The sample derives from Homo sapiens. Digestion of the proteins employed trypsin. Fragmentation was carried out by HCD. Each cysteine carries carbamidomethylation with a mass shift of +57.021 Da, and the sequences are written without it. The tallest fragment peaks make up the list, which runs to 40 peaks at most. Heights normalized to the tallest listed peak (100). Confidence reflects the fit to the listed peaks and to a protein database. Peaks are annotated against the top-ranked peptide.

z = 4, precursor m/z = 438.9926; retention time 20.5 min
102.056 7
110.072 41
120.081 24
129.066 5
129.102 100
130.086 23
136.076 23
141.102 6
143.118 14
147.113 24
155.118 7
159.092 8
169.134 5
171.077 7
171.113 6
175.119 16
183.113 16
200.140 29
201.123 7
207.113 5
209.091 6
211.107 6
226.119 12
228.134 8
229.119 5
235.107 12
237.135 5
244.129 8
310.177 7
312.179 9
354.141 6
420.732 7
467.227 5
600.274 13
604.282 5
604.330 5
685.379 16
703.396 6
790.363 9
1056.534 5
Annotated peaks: {"147.113": "y(1)", "604.330": "y(5)", "703.396": "y(6)", "420.732": "y(7)(2+)", "1056.534": "y(9)", "228.134": "b(2)", "129.102": "y(1)-18", "130.086": "y(1)-17", "211.107": "b(2)-17", "200.140": "a(2)", "354.141": "int SEH", "467.227": "int ISEH", "102.056": "imm(E)", "110.072": "imm(H)"}
Top hit: LNIDKISEHVEEAKK
Certainty: good
Other candidates: none in contention
Chemical formula: C76H129N21O26; Explained intensity: 52%; Bond coverage: 6 of 14; Protein match: Syntaxin-3 (STX3, Q13277); Position in protein: 44-58; Protein's organism: Homo sapiens; Measured neutral mass: 1751.941 Da; Residues the ladder does not order: L1-N2, I3-I6, S7-E8, E11-K14